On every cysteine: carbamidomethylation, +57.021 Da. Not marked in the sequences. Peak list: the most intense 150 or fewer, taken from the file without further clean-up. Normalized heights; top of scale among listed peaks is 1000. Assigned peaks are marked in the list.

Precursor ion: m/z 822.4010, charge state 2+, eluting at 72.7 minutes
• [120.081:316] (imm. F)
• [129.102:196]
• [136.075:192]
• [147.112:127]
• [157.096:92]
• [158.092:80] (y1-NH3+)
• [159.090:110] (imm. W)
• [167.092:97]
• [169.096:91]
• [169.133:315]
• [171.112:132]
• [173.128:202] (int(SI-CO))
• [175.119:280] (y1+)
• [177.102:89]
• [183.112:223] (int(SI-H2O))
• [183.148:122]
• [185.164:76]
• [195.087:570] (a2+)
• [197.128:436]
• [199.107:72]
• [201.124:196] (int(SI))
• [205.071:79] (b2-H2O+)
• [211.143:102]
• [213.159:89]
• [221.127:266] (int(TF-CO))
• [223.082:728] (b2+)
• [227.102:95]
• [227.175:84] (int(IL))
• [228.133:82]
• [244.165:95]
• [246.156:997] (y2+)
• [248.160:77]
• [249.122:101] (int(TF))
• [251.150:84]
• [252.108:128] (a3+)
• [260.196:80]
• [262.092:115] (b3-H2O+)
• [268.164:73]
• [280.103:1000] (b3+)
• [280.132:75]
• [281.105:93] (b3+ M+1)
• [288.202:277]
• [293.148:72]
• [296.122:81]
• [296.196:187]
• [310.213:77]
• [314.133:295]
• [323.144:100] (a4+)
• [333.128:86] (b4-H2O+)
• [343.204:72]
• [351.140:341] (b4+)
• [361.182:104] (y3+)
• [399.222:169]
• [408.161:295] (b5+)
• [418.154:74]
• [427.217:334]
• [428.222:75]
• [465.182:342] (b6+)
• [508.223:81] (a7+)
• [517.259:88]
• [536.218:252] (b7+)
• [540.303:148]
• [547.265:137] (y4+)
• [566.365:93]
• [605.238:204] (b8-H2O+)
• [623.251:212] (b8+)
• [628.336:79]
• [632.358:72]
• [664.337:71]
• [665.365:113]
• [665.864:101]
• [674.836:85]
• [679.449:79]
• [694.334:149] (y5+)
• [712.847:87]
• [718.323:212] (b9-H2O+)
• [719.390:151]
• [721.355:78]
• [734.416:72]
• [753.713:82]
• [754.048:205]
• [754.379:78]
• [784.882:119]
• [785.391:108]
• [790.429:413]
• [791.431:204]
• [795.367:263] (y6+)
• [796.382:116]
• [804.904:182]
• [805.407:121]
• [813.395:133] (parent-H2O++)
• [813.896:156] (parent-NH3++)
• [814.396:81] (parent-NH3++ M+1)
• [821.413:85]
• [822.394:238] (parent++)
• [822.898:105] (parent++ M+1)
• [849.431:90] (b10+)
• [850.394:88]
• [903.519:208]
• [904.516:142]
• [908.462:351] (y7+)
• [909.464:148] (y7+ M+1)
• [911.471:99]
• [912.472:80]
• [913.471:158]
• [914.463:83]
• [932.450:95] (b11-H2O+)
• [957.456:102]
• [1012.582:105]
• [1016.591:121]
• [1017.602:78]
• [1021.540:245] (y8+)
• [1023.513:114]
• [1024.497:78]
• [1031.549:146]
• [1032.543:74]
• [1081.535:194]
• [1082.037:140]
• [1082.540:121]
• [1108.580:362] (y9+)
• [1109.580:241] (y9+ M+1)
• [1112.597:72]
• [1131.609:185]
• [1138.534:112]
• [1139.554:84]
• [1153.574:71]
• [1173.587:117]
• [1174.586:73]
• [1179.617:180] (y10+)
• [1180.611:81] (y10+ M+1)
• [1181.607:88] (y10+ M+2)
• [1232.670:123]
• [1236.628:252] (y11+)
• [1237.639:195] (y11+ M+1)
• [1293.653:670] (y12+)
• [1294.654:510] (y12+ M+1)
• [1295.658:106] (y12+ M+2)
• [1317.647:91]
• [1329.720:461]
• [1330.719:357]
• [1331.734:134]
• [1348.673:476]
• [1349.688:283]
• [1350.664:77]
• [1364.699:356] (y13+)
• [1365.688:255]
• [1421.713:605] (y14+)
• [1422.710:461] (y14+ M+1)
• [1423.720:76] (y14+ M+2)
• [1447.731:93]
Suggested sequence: (+27.99)-GHGAGGASILTFWDAR, probable
Bond coverage: 14 of 15
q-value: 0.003
Precursor neutral mass: 1642.787 Da
Stretches of unproven order: G1-H2

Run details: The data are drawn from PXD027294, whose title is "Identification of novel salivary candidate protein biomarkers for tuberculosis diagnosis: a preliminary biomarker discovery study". The sample was taken from Homo sapiens. Experimental condition: material: saliva. Proteins were subjected to digestion with trypsin. The instrument in this experiment was Q Exactive; ions were fragmented by HCD.